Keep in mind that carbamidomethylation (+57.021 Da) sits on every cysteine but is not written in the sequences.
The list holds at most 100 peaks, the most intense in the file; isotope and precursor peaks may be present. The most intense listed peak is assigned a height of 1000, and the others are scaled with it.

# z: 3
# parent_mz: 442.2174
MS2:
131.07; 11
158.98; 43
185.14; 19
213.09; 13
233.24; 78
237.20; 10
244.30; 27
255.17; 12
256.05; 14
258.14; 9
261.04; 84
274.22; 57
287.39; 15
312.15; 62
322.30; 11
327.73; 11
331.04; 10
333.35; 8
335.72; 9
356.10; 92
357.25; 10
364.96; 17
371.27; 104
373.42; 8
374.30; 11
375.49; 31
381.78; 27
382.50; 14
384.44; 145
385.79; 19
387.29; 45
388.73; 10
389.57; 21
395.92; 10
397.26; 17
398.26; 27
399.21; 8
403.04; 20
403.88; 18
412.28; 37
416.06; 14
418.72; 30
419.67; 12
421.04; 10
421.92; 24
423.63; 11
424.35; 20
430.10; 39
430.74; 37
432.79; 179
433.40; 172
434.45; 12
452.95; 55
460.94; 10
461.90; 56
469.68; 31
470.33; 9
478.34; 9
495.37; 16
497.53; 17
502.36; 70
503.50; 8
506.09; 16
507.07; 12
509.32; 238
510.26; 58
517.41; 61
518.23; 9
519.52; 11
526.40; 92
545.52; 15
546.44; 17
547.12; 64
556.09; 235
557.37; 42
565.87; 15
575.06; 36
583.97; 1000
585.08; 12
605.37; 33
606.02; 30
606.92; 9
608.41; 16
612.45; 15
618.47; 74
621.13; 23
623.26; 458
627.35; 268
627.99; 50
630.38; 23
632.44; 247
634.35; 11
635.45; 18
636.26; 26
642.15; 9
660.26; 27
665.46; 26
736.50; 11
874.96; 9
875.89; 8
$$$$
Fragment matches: b2 = 158.98 | y3 = 387.29 | b7^2 = 412.28 | y7^2 = 461.90 | y4 = 502.36 | y4+i = 503.50 | b9^2 or y8^2 = 526.40 | y9^2 = 583.97 | y10^2 = 627.35 | b6 = 660.26 | y5 = 665.46
Assignment: ASDEEKYDLVR
Estimated probability: 99%
Runners-up: none
Formula: C56H89N15O22 | Theoretical neutral mass: 1323.6307 Da | Share of listed intensity explained: 31% | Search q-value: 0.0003 | Precursor neutral mass: 1323.630 Da

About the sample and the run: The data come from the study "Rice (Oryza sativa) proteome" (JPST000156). Material from Oryza sativa was analysed. Recorded for this sample: material: undifferentiated cultured cells; extract: tryptic digest. Digestion was done with trypsin. The instrument was LTQ Orbitrap. Fragments were measured at unit resolution, so match them within 0.5 m/z.